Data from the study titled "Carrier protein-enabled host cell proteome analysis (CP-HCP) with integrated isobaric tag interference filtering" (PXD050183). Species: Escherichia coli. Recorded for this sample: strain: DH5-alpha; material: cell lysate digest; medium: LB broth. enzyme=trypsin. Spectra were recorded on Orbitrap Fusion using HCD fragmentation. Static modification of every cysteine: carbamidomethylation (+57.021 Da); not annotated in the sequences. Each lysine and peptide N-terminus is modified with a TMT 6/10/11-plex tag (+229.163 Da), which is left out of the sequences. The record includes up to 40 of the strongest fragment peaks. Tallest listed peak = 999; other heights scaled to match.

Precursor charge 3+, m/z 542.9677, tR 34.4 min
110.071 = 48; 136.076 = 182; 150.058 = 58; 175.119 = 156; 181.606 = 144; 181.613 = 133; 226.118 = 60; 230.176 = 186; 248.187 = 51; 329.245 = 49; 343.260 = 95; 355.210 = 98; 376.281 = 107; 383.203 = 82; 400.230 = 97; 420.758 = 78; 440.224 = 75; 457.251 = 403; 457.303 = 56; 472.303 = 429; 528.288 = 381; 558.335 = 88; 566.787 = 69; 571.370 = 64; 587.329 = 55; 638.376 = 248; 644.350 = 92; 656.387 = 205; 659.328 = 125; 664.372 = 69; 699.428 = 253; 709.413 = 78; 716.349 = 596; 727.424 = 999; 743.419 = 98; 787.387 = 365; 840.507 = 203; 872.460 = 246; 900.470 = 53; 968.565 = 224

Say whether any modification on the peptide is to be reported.
No modification to report.

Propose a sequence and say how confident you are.
LEPSALAGMAGPQR
Probability: 99%

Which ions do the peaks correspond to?
175.119 y1; 226.118 internal PQ; 383.203 y3-17; 400.230 y3; 440.224 y4-17; 457.251 y4; 528.288 y5; 638.376 b4-18; 656.387 b4; 659.328 y6; 709.413 b5-18; 716.349 y7; 727.424 b5; 787.387 y8; 840.507 b6; 900.470 y9; 968.565 b8

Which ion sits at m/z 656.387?
The peak at m/z 656.387 comes from b4, that is, the first 4 residues (LEPS), charge 1+.

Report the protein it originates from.
D-serine dehydratase (dsdA, Q8XCK5), residues 383 to 396.